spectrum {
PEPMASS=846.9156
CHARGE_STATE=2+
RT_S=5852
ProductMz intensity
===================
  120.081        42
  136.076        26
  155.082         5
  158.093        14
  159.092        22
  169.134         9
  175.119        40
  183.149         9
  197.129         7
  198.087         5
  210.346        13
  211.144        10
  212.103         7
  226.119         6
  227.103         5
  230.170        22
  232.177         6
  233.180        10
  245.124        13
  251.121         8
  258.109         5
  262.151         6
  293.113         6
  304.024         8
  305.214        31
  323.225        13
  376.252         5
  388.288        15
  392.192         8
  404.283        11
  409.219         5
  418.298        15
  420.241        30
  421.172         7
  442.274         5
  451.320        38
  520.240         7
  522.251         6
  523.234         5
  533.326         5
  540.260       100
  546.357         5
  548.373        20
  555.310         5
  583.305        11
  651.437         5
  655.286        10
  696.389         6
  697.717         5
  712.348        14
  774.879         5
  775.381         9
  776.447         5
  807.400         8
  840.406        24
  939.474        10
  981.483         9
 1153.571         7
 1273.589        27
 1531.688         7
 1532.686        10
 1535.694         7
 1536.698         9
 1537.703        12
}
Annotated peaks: y(1) +R 175.12, y(2) +S 262.15, y(3) +F 409.22, y(4) +M 540.26, y(5) +D 655.29, y(8) +QVV 981.48, y(10) +YE 1273.59, b(1) +[TMTpro]-D 420.24, b(2) +Y 583.31, b(3) +E 712.35, b(4) +Q 840.41, b(5) +V 939.47, b(7) +VD 1153.57, y(1)-NH3 158.09, y(2)-NH3 245.12, y(3)-NH3 392.19, y(4)-H2O 522.25, y(4)-NH3 523.23, a(2) 555.31, int. EQ 258.11, int. YE 293.11, int. YEQ 421.17, int. YEQV 520.24, immonium F 120.08, immonium Y 136.08, whole tag 305.21
Best candidate: [TMTpro]-DYEQVVDMFSR
Probability: 99%
Alternatives: n/a
PTMs: a TMTpro tag on the N-terminus; Cleavages seen: 10 of 10; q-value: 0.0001; Protein match: N-acetyltransferase 8 (Nat8, Q9QXT3); Location: 13-23; Observed mass: 1691.817 Da

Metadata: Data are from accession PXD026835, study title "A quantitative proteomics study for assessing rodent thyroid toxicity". The sample under study is from Rattus norvegicus. Sample conditions: strain: Wistar (RjHan:WI), male; material: liver; fraction: 2. Proteins were cut into peptides with trypsin. Spectra were recorded on Q Exactive HF using HCD fragmentation.